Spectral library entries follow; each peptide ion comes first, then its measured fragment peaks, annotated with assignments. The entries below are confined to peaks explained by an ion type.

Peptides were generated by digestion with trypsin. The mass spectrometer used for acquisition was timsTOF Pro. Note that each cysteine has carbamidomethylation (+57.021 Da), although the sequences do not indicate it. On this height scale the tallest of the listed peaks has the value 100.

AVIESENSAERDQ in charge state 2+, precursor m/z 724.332
284.196;7% b3+
413.234;12% b4+
418.199;13% y3+
500.270;20% b5+
547.241;23% y4+
618.278;14% y5+
629.314;8% b6+
651.289;5% b12++
705.310;40% y6+
743.354;12% b7+
801.337;5% y7-H2O+
802.329;11% y7-NH3+
819.353;69% y7+
930.389;6% y8-H2O+
948.393;38% y8+
1018.394;21% y9-NH3+
1035.424;69% y9+
1146.477;28% y10-H2O+
1164.467;44% y10+
1186.554;8% b11+
1259.544;47% y11-H2O+
1277.558;100% y11+
1301.596;7% b12+
Estimated confidence: 0.99

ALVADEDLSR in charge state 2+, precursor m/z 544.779
284.194;9% b3+
375.238;9% y3+
399.221;4% int. LVAD
490.257;6% y4+
535.767;8% precursor-H2O++
619.299;17% y5+
717.299;4% y6-NH3+
734.327;33% y6+
787.361;5% y7-H2O+
805.363;100% y7+
886.424;4% y8-H2O+
904.439;63% y8+
Estimated confidence: 0.99

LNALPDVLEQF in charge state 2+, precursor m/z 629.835
228.133;11% b2+
277.117;22% y2-NH3+
294.142;21% y2+
299.169;65% b3+
312.153;19% int. PDV
371.191;11% int. LEQ
384.261;29% a4+
406.158;36% y3-NH3+
412.255;19% b4+
519.244;11% y4-NH3+
554.279;77% int. PDVLE
682.340;35% int. PDVLEQ
723.402;100% b7+
819.462;13% b8-NH3+
830.397;11% y7-NH3+
836.487;32% b8+
847.411;94% y7+
965.517;22% b9+
Estimated confidence: 0.99

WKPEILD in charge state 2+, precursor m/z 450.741
298.155;100% b2-NH3+
315.177;56% b2+
442.224;36% precursor-NH3++
489.253;32% y4+
541.272;31% b4+
637.320;72% b5-NH3+
654.356;39% b5+
696.381;48% y6-H2O+
714.408;37% y6+
767.444;31% b6+
Estimated confidence: 0.98